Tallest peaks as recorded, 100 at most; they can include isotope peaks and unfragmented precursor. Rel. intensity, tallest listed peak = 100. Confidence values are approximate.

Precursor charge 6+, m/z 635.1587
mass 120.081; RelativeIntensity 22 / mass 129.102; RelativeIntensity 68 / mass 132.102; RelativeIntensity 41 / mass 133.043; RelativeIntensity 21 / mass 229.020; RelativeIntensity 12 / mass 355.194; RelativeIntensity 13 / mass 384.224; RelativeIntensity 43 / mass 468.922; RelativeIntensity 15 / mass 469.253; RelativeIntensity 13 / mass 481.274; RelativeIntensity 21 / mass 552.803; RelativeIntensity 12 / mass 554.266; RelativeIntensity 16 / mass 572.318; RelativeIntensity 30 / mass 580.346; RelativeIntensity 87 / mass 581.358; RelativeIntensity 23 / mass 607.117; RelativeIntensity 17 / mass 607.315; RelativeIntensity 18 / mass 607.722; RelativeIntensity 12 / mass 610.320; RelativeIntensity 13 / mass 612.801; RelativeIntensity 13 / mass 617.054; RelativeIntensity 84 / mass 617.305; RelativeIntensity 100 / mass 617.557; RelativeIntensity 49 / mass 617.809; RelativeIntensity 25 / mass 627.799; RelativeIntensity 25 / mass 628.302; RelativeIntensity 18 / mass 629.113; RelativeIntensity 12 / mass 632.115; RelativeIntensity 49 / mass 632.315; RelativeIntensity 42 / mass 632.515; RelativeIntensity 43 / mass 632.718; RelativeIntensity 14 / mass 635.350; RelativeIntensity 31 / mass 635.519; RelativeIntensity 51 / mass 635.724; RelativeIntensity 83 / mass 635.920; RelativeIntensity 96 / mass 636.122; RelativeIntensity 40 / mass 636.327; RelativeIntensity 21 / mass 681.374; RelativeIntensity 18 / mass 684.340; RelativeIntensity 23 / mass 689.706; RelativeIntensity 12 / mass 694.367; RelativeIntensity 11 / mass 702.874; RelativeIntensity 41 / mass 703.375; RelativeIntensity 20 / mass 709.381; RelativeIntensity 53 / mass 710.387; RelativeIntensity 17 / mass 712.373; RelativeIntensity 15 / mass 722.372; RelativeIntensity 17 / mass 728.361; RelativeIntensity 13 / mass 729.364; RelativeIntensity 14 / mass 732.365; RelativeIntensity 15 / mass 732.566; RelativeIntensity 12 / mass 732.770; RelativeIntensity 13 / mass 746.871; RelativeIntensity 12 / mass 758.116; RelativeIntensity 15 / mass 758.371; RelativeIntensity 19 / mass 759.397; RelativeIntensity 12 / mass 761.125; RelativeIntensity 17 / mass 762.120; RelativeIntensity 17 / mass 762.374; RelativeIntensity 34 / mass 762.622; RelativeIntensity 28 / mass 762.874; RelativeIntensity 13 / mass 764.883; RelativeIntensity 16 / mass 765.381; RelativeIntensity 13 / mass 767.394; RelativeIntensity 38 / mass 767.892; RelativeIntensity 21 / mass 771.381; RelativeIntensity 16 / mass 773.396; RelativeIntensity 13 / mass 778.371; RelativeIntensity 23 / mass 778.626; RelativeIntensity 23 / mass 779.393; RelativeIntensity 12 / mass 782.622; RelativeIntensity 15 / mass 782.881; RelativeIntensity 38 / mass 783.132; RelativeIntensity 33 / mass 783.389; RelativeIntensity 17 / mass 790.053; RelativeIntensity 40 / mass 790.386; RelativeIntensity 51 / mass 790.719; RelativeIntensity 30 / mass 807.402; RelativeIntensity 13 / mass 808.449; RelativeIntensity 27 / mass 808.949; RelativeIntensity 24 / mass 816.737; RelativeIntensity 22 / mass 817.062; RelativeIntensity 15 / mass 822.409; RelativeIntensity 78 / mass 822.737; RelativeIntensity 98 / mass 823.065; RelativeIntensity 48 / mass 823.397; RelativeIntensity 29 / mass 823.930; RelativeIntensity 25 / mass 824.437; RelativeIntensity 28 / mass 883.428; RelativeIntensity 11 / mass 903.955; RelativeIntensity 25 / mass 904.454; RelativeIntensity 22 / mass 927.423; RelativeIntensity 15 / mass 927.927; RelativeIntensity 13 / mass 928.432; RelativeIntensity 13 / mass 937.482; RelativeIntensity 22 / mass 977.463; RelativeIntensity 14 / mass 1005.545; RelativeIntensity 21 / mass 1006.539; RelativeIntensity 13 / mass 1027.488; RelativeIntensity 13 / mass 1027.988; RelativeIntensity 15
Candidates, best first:
- KPSAPVVSGPAARATPQHTVSFTC[Carbamidomethyl]ESHGFSPRDITL: 90%
PTMs: carbamidomethylation on C24; Formula: C166H261N49O52S; Error: +2.1 ppm; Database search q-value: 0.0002; Order not fixed by the main ion series: K1-A4, V7-Q17, T19-V20, S21-H27, G28-T35
Annotation: 120.081 immonium F, 132.102 y1, 133.043 immonium C(cam), 384.224 b4, 481.274 b5, 580.346 b6, 632.315 p-NH3(6+), 808.449 b17(2+), 808.949 b17(2+) isotope, 927.423 y16(2+), 927.927 y16(2+) isotope, 928.432 y16(2+) 2nd isotope, 1005.545 y9, 1006.539 y9 isotope, 1027.488 y18(2+), 1027.988 y18(2+) isotope

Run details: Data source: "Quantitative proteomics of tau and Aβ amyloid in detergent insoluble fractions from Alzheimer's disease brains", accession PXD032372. The biological material was derived from Homo sapiens. The sample: material: frontal cortex; clinical group: Alzheimer's disease. Proteins were subjected to digestion with Lys-N. Instrument used: Orbitrap Eclipse. Fragmentation used: HCD.